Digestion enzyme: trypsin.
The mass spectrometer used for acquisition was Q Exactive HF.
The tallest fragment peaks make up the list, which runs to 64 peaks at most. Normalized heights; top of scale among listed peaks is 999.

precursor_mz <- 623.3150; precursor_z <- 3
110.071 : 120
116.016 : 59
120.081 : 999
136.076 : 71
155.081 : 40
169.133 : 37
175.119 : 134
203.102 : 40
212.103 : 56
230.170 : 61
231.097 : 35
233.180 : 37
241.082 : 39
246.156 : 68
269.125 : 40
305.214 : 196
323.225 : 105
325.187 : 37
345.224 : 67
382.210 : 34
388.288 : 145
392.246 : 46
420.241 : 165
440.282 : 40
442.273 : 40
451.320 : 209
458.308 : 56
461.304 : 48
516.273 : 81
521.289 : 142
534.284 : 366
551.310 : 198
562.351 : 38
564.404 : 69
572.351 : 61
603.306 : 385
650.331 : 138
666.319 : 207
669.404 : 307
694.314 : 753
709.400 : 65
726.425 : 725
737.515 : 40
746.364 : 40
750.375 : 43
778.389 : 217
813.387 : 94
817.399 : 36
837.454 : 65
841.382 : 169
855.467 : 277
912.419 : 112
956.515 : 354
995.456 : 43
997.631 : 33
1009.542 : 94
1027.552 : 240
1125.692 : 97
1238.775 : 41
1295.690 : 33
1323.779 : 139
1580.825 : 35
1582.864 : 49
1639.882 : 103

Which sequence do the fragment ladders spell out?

The neutral mass of the precursor (m/z 623.3150, 3+) is 1866.923 Da.

In the y series, reading runs from the C-terminus and begins at water plus a proton (19.018):
y1 175.119: +156.101 = R
y2 246.156: +71.037 = A
y3 345.224: +99.068 = V
y4 458.308: +113.084 = L/I
y5 572.351: +114.043 = N
y6 669.404: +97.053 = P
y7 726.425: +57.021 = G
y8 855.467: +129.042 = E
y9 956.515: +101.048 = T
y10 1027.552: +71.037 = A
From: last y ion; to: whole peptide (MH+); difference: 840.38 = an open gap

Stepping through the b ions from the N-terminus, beginning from a proton (1.007):
b1 420.241: +419.234 = D with the terminal +304.21
b2 534.284: +114.043 = N
b3 694.314: +160.030 = C(+57.02)
b4 841.382: +147.068 = F
b5 912.419: +71.037 = A

The peptide that matches is (+304.21)-DNC(+57.02)FATEGPNLVAR, with a calculated mass of 1866.922 Da. Note that the steps do not separate L from I.

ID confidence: 0.99
Ion assignments: 175.12 = y1+; 246.16 = y2+; 345.22 = y3+; 458.31 = y4+; 572.35 = y5+; 669.40 = y6+; 726.43 = y7+; 855.47 = y8+; 956.52 = y9+; 1027.55 = y10+; 420.24 = b1+; 534.28 = b2+; 694.31 = b3+; 841.38 = b4+; 912.42 = b5+; 709.40 = y7-NH3+; 837.45 = y8-H2O+; 1009.54 = y10-H2O+; 516.27 = b2-H2O+; 995.46 = b6-H2O+; 392.25 = a1+; 666.32 = a3+; 813.39 = a4+; 155.08 = int. GP; 203.10 = int. TE-CO; 212.10 = int. PN; 231.10 = int. TE; 269.13 = int. GPN; 325.19 = int. PNL; 382.21 = int. GPNL; 120.08 = imm(F); 305.21 = intact tag